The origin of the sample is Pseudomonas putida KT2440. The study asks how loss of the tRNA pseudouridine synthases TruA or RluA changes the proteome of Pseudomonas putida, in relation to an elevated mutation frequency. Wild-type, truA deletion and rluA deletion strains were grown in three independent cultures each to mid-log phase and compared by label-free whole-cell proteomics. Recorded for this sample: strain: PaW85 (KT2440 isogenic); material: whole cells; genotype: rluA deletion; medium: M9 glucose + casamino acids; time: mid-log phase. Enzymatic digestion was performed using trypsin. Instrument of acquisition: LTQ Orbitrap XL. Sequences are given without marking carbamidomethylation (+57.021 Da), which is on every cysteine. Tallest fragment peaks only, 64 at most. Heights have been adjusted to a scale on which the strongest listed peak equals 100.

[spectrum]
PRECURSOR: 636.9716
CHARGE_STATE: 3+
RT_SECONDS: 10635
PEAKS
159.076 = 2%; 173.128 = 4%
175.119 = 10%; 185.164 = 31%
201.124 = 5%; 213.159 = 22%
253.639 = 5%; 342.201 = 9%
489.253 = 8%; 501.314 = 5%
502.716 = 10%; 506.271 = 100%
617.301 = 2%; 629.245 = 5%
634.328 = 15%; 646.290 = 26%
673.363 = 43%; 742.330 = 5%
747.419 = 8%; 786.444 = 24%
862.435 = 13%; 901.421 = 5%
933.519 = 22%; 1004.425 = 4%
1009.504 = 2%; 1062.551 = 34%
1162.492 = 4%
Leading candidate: GTPCHYALFDLQPSFR, probability 90%
Mods: only the fixed ones
Molecular formula: C87H125N23O24S
Calculated monoisotopic mass: 1907.8989 Da
Precursor mass error: -3.1 ppm
Protein match: Co-chaperone protein HscB homolog (hscB, Q88PK5)
Ions assigned:
y1: 175.119
y4: 506.271
y4++: 253.639
y5: 634.328
y6: 747.419
y7: 862.435
y8: 1009.504
b2: 159.076
b10: 1162.492
y5-NH3: 617.301
b13-NH3++: 742.330
int PCHYA: 629.245